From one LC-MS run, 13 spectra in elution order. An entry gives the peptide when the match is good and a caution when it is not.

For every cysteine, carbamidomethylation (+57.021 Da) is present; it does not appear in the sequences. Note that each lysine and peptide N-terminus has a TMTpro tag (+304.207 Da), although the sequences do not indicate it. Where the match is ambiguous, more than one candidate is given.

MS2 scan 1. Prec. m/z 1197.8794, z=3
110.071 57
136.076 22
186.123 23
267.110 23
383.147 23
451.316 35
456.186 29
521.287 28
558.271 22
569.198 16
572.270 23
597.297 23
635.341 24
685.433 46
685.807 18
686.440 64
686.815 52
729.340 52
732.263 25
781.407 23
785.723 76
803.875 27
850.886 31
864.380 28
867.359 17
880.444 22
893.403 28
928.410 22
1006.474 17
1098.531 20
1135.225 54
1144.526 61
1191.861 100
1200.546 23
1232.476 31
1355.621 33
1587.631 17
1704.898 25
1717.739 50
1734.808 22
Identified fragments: {"y1 +K": 451.316, "y3 +PH": 685.433, "y13(2+)": 803.875, "y15 +AG": 1734.808, "b2 +TD": 521.287, "b3 +N": 635.341, "b7": 1006.474, "b8(2+) +H": 572.270, "b9 +G": 1200.546, "b18(2+)": 864.380, "b20(2+) +GA": 928.410, "imm(H)": 110.071, "imm(Y)": 136.076, "y3+i": 686.440}
Best candidate: TDNAGDQHGGGGGGGGGAGAAGGGGGGENYDDPHK selected as M+2
Confidence in the match: strong
Theoretical neutral mass: 3588.6096 Da; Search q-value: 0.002

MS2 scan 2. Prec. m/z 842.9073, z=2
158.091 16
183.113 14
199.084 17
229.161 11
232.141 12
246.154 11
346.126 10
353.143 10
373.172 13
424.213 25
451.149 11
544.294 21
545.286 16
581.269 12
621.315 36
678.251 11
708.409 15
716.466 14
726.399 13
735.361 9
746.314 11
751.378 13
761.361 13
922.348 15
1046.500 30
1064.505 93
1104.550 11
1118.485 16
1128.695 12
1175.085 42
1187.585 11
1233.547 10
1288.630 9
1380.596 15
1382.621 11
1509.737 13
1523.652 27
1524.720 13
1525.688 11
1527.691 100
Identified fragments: {"y2 +GR": 232.141, "y5 +GEY": 581.269, "y7 +VA": 751.378, "y10 +PES": 1064.505, "b4": 621.315, "b9": 1104.550, "y1-17": 158.091, "y10-18": 1046.500}
Best candidate: SGGDPESVAGEYGR
Confidence in the match: moderate

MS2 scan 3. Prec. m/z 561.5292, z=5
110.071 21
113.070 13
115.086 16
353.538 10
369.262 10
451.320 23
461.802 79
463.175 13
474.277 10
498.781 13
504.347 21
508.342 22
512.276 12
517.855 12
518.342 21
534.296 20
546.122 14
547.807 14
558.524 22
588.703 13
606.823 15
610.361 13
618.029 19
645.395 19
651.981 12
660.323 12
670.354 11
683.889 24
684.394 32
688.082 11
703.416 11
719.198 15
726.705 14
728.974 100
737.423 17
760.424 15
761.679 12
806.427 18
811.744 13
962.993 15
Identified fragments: {"y1 +K": 451.320, "y2 +G": 508.342, "y3 +H": 645.395, "y4 +D": 760.424, "y6(2+) +HV": 498.781, "y7(2+) +A": 534.296, "y10(2+) +SVI": 683.889, "b1(2+) +K": 369.262, "b3(2+) +AN": 461.802, "b4(2+) +I": 518.342, "imm(H)": 110.071, "y10(2+)+i": 684.394}
Best candidate: KANIRN[Deamidated]MSVIAHVDHGK
Confidence in the match: strong
Theoretical neutral mass: 2802.6108 Da; Precursor error: -0.4 ppm

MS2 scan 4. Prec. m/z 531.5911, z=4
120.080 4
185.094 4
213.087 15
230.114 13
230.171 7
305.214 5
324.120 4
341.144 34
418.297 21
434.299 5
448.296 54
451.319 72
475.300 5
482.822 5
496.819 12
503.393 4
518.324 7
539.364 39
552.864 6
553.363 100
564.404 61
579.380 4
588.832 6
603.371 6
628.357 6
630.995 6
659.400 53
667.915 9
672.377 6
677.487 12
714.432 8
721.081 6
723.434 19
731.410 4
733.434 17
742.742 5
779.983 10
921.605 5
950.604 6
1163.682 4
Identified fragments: {"y1 +K": 451.319, "y2 +L": 564.404, "y3 +L": 677.487, "b3(2+) +TGK": 448.296, "b4(2+) +P": 496.819, "b5(2+) +I": 553.363, "b7(2+) +PD": 659.400, "b8(2+) +Q": 723.434, "b8-18(2+)": 714.432, "internal-PD-28": 185.094, "internal-PD": 213.087, "internal-PDQ": 341.144, "tag ion": 305.214}
Best candidate: TGKPIPDQLLK selected as M+1
Confidence in the match: very strong
Theoretical neutral mass: 2121.3343 Da; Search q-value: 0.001

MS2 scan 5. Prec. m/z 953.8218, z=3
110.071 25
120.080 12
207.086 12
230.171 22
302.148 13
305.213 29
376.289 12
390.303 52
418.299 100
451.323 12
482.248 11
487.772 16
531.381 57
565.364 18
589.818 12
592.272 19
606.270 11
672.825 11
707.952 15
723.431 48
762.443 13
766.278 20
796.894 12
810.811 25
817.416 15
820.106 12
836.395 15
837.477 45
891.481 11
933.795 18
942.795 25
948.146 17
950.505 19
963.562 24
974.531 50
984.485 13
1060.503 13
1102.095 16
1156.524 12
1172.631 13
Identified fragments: {"y1 +K": 451.323, "y3 +GG": 565.364, "y5 +GT": 723.431, "b1 +I": 418.299, "b2 +I": 531.381, "b6": 963.562, "y19-17(2+)": 1156.524, "b16-17(2+)": 1060.503, "a1": 390.303, "prec-17(3+)": 948.146, "internal-PGF": 302.148, "imm(H)": 110.071, "imm(F)": 120.080, "tag ion": 305.213}
Best candidate: IIPGFMCQGGDFTRHN[Deamidated]GTGGK
Confidence in the match: moderate
Also possible: IIPGFMCQ[Deamidated]GGDFTRHNGTGGK - very weak

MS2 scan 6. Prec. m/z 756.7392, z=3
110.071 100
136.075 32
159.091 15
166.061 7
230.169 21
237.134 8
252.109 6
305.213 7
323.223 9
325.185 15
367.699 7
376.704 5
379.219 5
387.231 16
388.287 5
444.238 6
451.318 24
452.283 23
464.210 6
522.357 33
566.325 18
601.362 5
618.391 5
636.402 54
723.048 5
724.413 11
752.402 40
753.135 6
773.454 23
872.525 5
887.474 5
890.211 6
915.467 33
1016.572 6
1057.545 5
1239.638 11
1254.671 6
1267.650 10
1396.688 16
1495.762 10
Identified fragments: {"y1 +K": 451.318, "y2 +A": 522.357, "y3 +N": 636.402, "y4 +H": 773.454, "y4(2+)": 387.231, "y5 +V": 872.525, "y9": 1254.671, "b1 +F": 452.283, "b2 +N": 566.325, "b3 +W": 752.402, "b4 +Y": 915.467, "b8": 1267.650, "b9 +E": 1396.688, "b10 +V": 1495.762, "y3-18": 618.391, "a3": 724.413, "a4": 887.474, "a8": 1239.638, "internal-VH": 237.134, "internal-HN": 252.109, "imm(H)": 110.071, "imm(Y)": 136.075, "imm(W)": 159.091, "tag ion": 305.213}
Best candidate: FNWYVD[Dehydrated]GVEVHNAK
Confidence in the match: moderate
Also possible: FNWYVDGVE[Dehydrated]VHNAK - very weak

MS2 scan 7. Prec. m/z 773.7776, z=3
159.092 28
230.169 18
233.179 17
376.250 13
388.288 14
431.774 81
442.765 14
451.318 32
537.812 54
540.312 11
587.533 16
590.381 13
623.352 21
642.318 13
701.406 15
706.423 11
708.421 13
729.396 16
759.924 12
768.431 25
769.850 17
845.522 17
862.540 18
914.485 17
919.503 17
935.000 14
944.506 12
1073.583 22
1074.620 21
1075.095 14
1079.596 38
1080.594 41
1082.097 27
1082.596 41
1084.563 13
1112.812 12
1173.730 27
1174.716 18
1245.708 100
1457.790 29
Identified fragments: nothing assigned
Best candidate: no peptide assigned

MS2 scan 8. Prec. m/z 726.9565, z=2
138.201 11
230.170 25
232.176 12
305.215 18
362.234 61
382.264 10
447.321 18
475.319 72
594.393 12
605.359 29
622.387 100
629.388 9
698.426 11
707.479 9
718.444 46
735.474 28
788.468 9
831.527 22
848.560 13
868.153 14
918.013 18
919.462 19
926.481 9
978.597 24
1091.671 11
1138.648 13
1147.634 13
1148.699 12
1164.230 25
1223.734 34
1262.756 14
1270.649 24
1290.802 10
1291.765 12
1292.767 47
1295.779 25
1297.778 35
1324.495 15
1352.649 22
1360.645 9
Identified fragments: {"y3 +D[Dehydrated]GK": 605.359, "y4 +I": 718.444, "y5 +I": 831.527, "y6 +F": 978.597, "y7 +L": 1091.671, "b1 +G": 362.234, "b2 +L": 475.319, "b3 +F": 622.387, "b4 +I": 735.474, "b5 +I": 848.560, "a2": 447.321, "a3": 594.393, "a4": 707.479, "tag ion": 305.215}
Best candidate: GLFIID[Dehydrated]GK
Confidence in the match: strong
Theoretical neutral mass: 1451.8997 Da; Precursor error: -0.9 ppm; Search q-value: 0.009

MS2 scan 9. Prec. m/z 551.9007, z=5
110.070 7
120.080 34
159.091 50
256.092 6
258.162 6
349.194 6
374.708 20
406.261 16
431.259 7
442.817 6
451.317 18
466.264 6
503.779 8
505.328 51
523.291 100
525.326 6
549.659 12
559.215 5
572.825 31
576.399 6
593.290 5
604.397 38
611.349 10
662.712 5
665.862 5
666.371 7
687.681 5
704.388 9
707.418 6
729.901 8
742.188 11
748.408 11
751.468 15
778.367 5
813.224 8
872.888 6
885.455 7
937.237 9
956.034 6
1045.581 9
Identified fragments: {"y1 +K": 451.317, "y2 +C": 611.349, "y3 +H": 748.408, "y3(2+)": 374.708, "y6 +PSI": 1045.581, "y6(2+)": 523.291, "y6(3+)": 349.194, "y7(2+) +V": 572.825, "y8(2+) +W": 665.862, "b1 +T": 406.261, "b2 +V": 505.328, "b3 +V": 604.397, "b4 +F": 751.468, "a3": 576.399, "imm(H)": 110.070, "imm(F)": 120.080, "imm(W)": 159.091}
Best candidate: TVVFDTGSSNLWVPSIHCK
Confidence in the match: very strong
Theoretical neutral mass: 2754.4660 Da; Precursor error: +0.4 ppm; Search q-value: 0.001

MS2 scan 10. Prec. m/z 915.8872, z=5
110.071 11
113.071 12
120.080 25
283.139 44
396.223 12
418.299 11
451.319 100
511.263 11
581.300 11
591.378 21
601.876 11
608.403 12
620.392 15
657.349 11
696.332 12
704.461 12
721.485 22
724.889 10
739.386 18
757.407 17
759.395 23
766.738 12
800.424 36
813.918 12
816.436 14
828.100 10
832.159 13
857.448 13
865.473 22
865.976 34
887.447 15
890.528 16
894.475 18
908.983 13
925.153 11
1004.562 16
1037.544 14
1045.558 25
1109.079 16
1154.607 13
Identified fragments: {"y1 +K": 451.319, "b1 +L": 418.299, "b3 +TT": 620.392, "b11(2+)": 759.395, "b13(2+) +LV": 865.473, "b14(2+) +S": 908.983, "y6-17": 1004.562, "internal-PGQ": 283.139, "internal-PGQL": 396.223, "imm(H)": 110.071, "imm(F)": 120.080, "b13(2+)+i": 865.976}
Best candidate: LTTPTYGDLNHLVSATM[Oxidation]SGVTTCLRFPGQLN[Deamidated]ADLRK selected as M+2
Confidence in the match: very weak
Also possible: LTTPTYGDLNHLVSATM[Oxidation]SGVTTCLRFPGQ[Deamidated]LNADLRK selected as M+2 - very weak; LTTPTYGDLNHLVSATMSGVTTCLRFP[Oxidation]GQLNADLRK selected as M+3 - very weak; LTTPTYGDLN[Deamidated]HLVSATM[Oxidation]SGVTTCLRFPGQLNADLRK selected as M+2 - very weak

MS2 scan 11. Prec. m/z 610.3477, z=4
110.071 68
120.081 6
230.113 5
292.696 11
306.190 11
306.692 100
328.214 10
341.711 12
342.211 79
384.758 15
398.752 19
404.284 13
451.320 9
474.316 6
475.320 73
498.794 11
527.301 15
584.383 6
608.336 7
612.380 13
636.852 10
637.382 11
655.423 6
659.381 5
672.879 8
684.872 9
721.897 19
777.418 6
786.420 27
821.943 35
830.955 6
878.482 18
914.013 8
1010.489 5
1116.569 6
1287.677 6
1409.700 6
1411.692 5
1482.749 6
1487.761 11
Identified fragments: nothing assigned
Best candidate: no reliable match

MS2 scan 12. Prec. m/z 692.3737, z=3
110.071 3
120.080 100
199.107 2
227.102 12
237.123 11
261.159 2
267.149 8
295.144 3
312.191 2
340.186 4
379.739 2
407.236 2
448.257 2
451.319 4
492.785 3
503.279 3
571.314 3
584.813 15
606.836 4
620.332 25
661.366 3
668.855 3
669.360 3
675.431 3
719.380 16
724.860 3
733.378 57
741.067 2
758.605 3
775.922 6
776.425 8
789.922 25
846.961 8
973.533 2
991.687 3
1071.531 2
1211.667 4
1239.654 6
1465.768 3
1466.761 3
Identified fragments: {"y2 +FA": 237.123, "b5(2+)": 503.279, "b6(2+) +Y": 584.813, "b7 +A": 1239.654, "b7(2+)": 620.332, "b8(2+) +P": 668.855, "b9(2+) +E": 733.378, "b10(2+) +L": 789.922, "b9-17(2+)": 724.860, "a7": 1211.667, "internal-PE-28": 199.107, "internal-PE": 227.102, "internal-LF": 261.159, "internal-FF-28": 267.149, "internal-FF": 295.144, "internal-PEL": 340.186, "imm(H)": 110.071, "imm(F)": 120.080, "b8(2+)+i": 669.360}
Best candidate: RHPYFYAPELLFFA
Confidence in the match: very strong
Theoretical neutral mass: 2074.1001 Da; Precursor error: -0.4 ppm; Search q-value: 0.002

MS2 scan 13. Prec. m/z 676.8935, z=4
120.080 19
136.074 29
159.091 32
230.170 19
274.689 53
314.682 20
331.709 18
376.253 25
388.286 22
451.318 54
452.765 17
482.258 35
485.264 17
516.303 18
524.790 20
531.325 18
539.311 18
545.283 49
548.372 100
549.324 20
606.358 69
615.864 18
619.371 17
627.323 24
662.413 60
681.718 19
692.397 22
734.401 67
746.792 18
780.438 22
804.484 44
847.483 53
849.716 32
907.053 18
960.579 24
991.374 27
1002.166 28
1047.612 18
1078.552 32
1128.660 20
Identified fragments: {"y1 +K": 451.318, "y2 +P": 548.372, "y2(2+)": 274.689, "y3 +N": 662.413, "y3(2+)": 331.709, "b3 +QVS": 619.371, "b4 +D": 734.401, "b5 +L": 847.483, "b8-18": 1128.660}
Best candidate: QVSDLISVLREAN[Deamidated]QAINPK
Confidence in the match: moderate
Also possible: QVSDLISVLREANQ[Deamidated]AINPK - very weak; QVSDLISVLREANQAINPK selected as M+1 - very weak

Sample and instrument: The sample was sourced from Homo sapiens. Cleavage enzyme: trypsin. Fragment spectra were generated by HCD and measured on Orbitrap Astral.